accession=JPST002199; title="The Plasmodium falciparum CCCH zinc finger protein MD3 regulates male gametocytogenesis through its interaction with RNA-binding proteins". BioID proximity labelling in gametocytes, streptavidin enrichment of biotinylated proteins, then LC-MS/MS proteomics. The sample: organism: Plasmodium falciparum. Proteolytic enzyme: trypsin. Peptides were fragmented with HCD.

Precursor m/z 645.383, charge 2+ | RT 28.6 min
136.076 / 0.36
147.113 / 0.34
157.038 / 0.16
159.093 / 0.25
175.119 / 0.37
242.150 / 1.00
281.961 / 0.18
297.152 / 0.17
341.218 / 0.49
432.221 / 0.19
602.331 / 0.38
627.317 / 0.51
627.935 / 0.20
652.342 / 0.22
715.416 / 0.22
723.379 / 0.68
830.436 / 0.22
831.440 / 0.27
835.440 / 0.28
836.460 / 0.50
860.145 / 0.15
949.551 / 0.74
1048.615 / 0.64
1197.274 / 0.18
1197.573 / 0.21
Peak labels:
175.119  y1 +R
652.342  y5
723.379  y6 +A
836.460  y7 +I
949.551  y8 +L
1048.615  y9 +V
242.150  b2 +LQ
341.218  b3 +V
136.076  immonium Y
Leading candidate: LQVLIAEGYKR (confidence 0.99)
Formula: C59H100N16O16
Matched intensity: 56%
Bond coverage: 6 of 10
Residues the ladder does not order: L1-Q2, E7-K10